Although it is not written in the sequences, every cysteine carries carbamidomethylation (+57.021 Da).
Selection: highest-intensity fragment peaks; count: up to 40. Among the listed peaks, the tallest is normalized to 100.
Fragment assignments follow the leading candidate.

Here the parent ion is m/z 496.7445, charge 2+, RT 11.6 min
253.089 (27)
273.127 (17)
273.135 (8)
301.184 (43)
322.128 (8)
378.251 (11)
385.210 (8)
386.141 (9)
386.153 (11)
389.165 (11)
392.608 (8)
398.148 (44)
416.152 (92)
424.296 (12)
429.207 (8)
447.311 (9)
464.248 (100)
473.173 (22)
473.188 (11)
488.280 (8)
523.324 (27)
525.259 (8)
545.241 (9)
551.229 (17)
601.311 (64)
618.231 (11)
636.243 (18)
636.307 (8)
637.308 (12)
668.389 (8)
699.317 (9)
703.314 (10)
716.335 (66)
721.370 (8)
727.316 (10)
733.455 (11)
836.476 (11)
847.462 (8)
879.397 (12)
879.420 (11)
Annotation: 301.184 [y3 +GPK], 464.248 [y4 +Y], 601.311 [y5 +H], 716.335 [y6 +D], 879.397 [y7 +Y], 416.152 [YDH internal], 473.173 [DHYG internal]
Top candidate: LYDHYGPK [near certain]
Elemental formula: C47H65N11O13; Theoretical neutral mass: 991.4763 Da; Error: -1.9 ppm; Share of listed intensity explained: 49%; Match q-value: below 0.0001; Order not fixed by the main ion series: G6-K8

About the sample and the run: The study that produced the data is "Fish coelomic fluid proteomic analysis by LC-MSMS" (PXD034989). The protein sample was treated with trypsin for digestion. Spectra were acquired on timsTOF Pro.